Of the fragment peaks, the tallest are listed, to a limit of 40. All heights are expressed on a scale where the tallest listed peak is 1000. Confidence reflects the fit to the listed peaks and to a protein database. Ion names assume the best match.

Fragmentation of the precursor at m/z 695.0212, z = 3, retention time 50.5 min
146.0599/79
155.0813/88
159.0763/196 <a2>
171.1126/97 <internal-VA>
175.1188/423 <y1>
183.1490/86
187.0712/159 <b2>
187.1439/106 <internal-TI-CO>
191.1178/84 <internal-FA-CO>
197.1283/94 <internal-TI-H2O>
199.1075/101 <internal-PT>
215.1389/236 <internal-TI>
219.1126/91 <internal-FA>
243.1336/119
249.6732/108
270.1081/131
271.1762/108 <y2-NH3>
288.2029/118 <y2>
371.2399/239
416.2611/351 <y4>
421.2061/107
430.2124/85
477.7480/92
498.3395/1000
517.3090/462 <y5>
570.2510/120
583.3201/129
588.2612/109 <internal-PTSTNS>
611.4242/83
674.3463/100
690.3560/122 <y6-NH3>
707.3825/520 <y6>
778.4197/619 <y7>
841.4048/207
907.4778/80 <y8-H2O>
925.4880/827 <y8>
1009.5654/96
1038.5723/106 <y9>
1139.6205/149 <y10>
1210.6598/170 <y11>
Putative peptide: GEPTSTNSVATIFAW[Trp->Kynurenin]TGALR (90%)
Mods: oxidation to kynurenine on W15 | Intensity explained: 65% | Bonds covered: 11 of 19 | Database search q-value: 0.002 | Measured neutral mass: 2082.042 Da | Residues whose order the peaks leave open: G1-E2, P3-V9, G17-A18

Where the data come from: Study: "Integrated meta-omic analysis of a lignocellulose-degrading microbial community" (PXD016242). Proteins were digested with trypsin. Spectra were recorded on Q Exactive using HCD fragmentation.